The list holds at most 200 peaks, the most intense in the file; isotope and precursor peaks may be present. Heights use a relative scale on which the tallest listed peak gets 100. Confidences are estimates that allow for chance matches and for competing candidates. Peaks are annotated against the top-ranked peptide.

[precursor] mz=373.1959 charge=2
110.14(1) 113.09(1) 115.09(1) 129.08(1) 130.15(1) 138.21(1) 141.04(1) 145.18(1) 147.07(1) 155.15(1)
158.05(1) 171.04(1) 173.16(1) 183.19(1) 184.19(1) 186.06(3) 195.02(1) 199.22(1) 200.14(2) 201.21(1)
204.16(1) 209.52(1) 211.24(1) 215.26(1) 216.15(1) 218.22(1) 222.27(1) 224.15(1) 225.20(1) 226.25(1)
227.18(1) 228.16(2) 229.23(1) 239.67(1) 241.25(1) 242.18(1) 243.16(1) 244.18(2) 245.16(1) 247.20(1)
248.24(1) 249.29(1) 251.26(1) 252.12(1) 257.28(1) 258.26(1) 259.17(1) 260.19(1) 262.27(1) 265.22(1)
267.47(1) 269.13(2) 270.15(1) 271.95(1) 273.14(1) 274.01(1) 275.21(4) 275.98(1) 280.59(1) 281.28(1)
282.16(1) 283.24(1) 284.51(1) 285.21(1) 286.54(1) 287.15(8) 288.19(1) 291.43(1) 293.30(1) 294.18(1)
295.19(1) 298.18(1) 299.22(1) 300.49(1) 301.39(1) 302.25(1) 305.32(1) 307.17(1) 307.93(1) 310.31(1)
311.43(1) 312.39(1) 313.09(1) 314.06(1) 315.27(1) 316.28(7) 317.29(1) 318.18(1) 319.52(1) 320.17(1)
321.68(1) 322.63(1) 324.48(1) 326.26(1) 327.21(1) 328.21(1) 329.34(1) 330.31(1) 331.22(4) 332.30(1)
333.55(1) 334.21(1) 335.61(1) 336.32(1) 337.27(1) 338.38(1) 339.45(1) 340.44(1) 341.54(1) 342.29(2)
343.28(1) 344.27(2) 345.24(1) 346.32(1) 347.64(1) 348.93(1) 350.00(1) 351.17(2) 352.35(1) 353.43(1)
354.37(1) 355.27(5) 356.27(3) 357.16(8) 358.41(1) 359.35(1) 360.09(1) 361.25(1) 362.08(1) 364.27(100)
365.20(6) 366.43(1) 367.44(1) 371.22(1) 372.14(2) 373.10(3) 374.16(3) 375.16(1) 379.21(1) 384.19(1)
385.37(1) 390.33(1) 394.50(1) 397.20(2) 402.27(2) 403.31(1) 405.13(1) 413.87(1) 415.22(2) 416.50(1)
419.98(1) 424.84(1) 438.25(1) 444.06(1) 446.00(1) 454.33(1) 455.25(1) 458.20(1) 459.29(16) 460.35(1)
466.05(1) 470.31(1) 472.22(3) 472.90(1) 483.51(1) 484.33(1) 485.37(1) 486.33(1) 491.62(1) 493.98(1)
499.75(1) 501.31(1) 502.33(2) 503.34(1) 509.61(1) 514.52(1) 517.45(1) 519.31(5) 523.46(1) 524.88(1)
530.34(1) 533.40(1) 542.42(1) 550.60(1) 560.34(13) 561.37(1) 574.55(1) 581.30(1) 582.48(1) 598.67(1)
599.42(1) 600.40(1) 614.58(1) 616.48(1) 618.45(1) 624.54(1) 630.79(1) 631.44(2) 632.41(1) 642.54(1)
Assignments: 244.18 y2 | 331.22 y3 | 402.27 y4 | 459.29 y5 | 560.34 y6 | 631.44 y7 | 186.06 b3 | 287.15 b4 | 344.27 b5 | 415.22 b6 | 269.13 b4-H2O | 364.27 prec-H2O++ | 403.31 y4 iso1 | 460.35 y5 iso1 | 561.37 y6 iso1 | 632.41 y7 iso1
Rank 1: GGATGASPK
Confidence in the match: secure
Alternatives: n/a
Modified residues: none
Elemental formula: C30H52N10O12
Calculated monoisotopic mass: 744.3766 Da
Precursor mass error: +0.8 ppm
Bonds covered: 6 of 8
Stretches of unproven order: P8-K9

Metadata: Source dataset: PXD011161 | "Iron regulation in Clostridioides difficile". Species of origin: Clostridioides difficile 050-P50-2011. Sample details: material: cells (cytoplasmic proteome); genotype: wild type; treatment: high iron; dose: 15 µM iron; time: exponential growth phase; medium: Clostridium difficile minimal medium (CDMM). Proteins were digested with trypsin. Mass spectrometer LTQ Orbitrap Elite, fragmentation CID. Fragment tolerance: 0.5 m/z.